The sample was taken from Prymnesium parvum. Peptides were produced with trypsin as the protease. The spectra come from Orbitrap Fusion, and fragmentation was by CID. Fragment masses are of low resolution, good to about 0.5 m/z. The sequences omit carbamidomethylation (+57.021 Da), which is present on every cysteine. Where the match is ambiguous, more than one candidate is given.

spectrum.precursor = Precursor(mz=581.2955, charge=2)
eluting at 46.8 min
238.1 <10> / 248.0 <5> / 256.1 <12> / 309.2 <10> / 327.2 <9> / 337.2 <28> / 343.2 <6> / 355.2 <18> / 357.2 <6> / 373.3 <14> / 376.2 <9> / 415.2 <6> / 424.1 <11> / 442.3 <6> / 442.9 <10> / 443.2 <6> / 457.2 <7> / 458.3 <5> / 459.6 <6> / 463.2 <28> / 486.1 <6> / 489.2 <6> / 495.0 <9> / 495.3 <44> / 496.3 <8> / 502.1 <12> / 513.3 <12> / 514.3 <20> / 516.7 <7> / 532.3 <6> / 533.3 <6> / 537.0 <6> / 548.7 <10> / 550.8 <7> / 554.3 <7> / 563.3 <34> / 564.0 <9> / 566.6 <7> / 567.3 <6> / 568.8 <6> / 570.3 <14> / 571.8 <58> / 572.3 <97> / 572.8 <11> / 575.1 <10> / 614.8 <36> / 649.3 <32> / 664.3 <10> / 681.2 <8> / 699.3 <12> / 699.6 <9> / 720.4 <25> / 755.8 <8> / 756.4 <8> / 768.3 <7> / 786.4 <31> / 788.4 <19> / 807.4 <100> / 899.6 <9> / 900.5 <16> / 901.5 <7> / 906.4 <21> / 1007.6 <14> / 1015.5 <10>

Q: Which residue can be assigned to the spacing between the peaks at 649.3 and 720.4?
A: Observed 71.1, residue mass 71.0, matched to alanine (A).

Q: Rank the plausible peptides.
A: {"GPTVSAWSQTK": 0.99}

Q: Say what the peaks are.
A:
  807.4 y7
  572.3 precursor-H2O²⁺
  495.3 b6-H2O
  649.3 y5
  786.4 b8
  337.2 b4-H2O
  463.2 y4
  720.4 y6
  906.4 y8
  355.2 b4
  1007.6 y9
  699.3 b7
  513.3 b6
  256.1 b3
  424.1 b5-H2O
  1015.5 b10
  238.1 b3-H2O
  327.2 a4
  376.2 y3
  496.3 b6-H2O 13C
  768.3 b8-H2O
  442.3 b5
  248.0 y2

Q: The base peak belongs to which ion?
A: That peak, m/z 807.4, is y7: the last 7 residues (SAWSQTK), charge 1+.